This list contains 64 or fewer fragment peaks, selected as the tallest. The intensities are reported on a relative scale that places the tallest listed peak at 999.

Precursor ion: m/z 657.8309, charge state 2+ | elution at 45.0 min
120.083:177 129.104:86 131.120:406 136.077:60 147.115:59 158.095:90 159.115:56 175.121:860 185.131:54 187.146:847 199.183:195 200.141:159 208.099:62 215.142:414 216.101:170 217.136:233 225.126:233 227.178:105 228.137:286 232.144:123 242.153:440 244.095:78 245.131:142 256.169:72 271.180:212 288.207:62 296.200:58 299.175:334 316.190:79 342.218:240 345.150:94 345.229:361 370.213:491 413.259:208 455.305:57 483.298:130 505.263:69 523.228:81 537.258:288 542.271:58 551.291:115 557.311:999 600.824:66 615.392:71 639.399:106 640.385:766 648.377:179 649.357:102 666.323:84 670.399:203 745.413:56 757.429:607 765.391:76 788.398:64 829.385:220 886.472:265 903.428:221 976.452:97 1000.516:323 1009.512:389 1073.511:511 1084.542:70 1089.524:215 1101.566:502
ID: IQPFYDSM(+15.99)IGK
Reliability: near certain
PTMs: oxidation on M8
Monoisotopic mass: 1313.6326 Da
Bond coverage: 6 of 10
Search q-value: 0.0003
Precursor neutral mass: 1313.647 Da
Annotation:
y1: 147.12
y5: 551.29
y6: 666.32
y7: 829.39
y8: 976.45
y9: 1073.51
y9++: 537.26
b2: 242.15
y1-H2O: 129.10
y7-CH4SO: 765.39
y9-CH4SO: 1009.51
b2-NH3: 225.13
immonium F: 120.08
immonium Y: 136.08
Likely also present: TLTNESLPDIGR (2+, m/z 658.35): y1 175.12, b2 215.14, y2 232.14, b3 316.19, y3 345.23, y5 557.31, y6 670.40, y7 757.43, y8 886.47, y9 1000.52, y10 1101.57

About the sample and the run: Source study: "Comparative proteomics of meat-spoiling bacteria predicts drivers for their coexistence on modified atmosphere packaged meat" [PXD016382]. Sample conditions: material: bacterial cells; medium: meat simulation medium; time: exponential growth phase. Proteolytic enzyme: trypsin. Mass spectrometer: Q Exactive HF-X. Fragmentation method: HCD.